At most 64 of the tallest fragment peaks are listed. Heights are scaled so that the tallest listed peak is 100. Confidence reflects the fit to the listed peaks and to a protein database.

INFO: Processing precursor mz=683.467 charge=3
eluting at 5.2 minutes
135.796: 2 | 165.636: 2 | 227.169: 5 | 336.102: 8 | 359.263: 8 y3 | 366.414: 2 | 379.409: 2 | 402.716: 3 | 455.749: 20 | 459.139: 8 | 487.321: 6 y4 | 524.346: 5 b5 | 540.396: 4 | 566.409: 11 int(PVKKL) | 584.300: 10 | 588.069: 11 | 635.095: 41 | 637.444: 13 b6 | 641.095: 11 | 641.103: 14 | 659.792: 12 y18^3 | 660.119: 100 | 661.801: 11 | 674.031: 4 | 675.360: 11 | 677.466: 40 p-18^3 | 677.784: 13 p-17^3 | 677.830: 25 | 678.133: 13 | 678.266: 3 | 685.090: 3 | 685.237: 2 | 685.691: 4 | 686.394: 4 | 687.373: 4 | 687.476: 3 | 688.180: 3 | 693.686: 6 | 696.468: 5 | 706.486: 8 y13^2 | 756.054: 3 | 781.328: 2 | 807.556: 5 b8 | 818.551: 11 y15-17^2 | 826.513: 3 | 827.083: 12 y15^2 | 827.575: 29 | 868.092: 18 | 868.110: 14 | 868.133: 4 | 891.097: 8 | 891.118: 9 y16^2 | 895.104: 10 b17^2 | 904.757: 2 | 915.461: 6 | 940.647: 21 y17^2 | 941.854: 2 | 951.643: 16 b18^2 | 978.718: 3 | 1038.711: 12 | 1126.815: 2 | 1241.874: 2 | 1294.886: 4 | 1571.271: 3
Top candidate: APVKKLVAKGGKKKKQVLK (99%)
Intensity explained: 30% | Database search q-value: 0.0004 | Neutral mass: 2047.379 Da | Residues whose order the peaks leave open: V7-A8, K9-K15

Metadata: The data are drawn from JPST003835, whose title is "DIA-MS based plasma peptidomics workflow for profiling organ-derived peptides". organism=Mus musculus. Recorded for this sample: material: liver; extract: endogenous peptide extract. The analysis was done without digesting the sample with a protease. Measurements were performed with timsTOF HT as the instrument.